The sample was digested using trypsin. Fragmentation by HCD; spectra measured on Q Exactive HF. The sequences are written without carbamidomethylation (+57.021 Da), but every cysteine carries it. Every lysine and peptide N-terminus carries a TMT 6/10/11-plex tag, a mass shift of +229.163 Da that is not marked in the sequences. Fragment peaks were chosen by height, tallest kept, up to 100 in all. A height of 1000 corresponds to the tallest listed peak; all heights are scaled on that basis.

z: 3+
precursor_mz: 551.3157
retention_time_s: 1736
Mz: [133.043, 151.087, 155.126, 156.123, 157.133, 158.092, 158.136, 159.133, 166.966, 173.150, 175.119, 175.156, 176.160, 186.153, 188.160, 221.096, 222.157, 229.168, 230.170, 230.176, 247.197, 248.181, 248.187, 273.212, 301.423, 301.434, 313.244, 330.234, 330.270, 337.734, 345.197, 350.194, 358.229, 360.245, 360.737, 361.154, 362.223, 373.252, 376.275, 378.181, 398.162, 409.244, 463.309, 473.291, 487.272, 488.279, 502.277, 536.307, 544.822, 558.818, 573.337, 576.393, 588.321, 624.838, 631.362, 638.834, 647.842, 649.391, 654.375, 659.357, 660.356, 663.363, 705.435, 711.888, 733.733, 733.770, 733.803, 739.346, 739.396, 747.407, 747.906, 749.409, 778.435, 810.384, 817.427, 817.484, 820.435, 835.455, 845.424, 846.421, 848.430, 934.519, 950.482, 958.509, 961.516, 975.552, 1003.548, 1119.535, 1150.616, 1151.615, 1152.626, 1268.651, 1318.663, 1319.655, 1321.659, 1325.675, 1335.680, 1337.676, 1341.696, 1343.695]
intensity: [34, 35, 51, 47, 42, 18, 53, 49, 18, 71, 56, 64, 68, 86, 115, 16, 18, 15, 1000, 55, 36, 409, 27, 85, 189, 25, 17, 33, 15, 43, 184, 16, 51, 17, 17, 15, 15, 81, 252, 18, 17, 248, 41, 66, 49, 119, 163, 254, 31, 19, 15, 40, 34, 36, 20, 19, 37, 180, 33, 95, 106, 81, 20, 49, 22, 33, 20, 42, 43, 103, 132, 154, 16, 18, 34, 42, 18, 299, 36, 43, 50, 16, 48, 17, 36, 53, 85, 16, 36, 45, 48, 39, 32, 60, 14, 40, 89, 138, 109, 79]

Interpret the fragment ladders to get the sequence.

The precursor has m/z 551.3157 and charge 3+, which gives a neutral mass of 1650.925 Da.

y series, read from the C-terminus, beginning at water plus a proton (19.018):
y1 376.275: +357.257 = K(+229.16)
y2 536.307: +160.032 = C(+57.02)
y3 649.391: +113.084 = L/I
y4 778.435: +129.044 = E
y5 835.455: +57.020 = G
y6 950.482: +115.027 = D
MH+ exceeds the last y ion by 701.45, corresponding to a gap, perhaps D + K(+229.16), after taking off the terminal +229.16

b series (read from the N-terminus; start 1.007, a proton):
b1 345.197: +344.190 = D with the terminal +229.16
b3 817.484: +472.287 = a gap, perhaps D + K(+229.16)
b ion 1003.548: +186.064 = a gap, perhaps W, or A + D, or E + G
Whole peptide (MH+, less water) minus the last b ion: 630.37 = residues not identified by this step

Between the cleavages of b 345.197 and y 950.482, by the precursor mass: 357.26 = K(+229.16)

It matches DKDGELCK, which is 1650.922 Da by calculation. Caveat: nothing in these steps tells L from I.

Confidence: 99%
Assigned peaks: 230.170 cleaved tag; 835.455 y(5)+; 536.307 y(2)+; 376.275 y(1)+; 409.244 b(3)++; 345.197 b(1)+; 649.391 y(3)+; 502.277 b(5)++; 659.357 internal KDGE; 1003.548 b(5)+; 975.552 a(5)+; 950.482 y(6)+; 817.484 b(3)+; 133.043 immonium C(cam); 654.375 y(7)++; 558.818 b(6)++; 638.834 b(7)++; 778.435 y(4)+